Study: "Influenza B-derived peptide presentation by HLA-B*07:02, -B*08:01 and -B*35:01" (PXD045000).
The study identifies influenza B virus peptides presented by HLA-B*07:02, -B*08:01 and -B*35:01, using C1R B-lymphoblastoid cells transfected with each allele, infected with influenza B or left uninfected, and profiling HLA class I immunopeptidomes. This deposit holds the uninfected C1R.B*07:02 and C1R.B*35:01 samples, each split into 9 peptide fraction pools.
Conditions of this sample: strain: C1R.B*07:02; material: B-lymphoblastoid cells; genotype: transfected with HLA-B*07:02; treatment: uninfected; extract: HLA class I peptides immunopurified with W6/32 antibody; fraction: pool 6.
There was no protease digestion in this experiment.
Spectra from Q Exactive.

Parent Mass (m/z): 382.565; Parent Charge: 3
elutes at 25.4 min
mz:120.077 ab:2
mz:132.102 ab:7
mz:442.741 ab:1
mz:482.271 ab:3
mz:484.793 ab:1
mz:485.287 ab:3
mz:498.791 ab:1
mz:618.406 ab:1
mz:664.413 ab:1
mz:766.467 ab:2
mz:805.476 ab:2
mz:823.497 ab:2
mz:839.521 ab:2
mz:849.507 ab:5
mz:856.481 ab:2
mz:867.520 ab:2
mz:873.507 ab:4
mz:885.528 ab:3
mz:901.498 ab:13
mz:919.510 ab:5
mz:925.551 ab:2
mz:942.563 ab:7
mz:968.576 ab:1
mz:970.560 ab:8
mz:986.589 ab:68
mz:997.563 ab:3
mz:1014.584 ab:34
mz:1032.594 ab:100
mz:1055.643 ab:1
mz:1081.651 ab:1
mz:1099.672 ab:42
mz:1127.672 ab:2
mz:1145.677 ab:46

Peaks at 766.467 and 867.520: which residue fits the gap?
Spacing 101.053 -> threonine (T), residue mass 101.048.

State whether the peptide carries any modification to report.
The answer is no.

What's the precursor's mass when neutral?
The m/z less the proton mass (1.00728), all multiplied by 3, is 1144.673 Da.

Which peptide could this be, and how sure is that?
IPRDRKTFL
Certainty: 0.99

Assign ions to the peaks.
y1 = 132.102, y5 = 664.413, y8 = 1032.594, b4 = 482.271, b6 = 766.467, b7 = 867.520, b8 = 1014.584, b7-18 = 849.507, b8-17 = 997.563, b8-18(2+) = 498.791, a7 = 839.521, a8 = 986.589, parent = 1145.677